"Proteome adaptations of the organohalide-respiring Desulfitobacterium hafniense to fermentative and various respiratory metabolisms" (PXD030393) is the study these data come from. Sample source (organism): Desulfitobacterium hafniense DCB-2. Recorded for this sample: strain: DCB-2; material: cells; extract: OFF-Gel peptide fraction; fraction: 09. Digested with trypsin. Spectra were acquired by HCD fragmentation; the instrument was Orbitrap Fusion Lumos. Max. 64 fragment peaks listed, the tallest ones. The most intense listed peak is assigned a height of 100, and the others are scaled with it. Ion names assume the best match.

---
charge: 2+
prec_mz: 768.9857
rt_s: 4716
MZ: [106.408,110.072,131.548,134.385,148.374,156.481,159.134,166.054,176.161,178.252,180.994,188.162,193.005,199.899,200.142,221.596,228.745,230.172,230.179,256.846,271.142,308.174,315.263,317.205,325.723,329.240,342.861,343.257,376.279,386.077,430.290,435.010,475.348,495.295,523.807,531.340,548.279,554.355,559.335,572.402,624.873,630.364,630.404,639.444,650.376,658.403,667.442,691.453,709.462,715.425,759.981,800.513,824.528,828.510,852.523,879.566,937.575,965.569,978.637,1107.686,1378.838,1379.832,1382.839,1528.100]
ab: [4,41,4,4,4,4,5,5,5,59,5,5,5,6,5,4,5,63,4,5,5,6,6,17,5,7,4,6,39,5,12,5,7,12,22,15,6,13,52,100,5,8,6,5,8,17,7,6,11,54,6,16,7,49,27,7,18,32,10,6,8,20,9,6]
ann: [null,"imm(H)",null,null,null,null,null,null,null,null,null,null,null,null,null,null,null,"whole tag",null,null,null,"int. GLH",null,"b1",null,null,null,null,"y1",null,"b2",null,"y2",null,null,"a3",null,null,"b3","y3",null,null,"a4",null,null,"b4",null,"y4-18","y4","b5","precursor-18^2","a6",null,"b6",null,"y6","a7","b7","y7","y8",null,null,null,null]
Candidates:
  (+229.16)-SLEVGLHPVK(+229.16) - 99%
Chemical formula: C65[13C]8H123N15[15N]2O18 | Precursor mass error: +8.3 ppm | Matched intensity: 63% | Cleavages seen: 9 of 9 | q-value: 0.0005 | Organism: Desulfitobacterium hafniense | Neutral mass: 1535.957 Da | Stretches of unproven order: none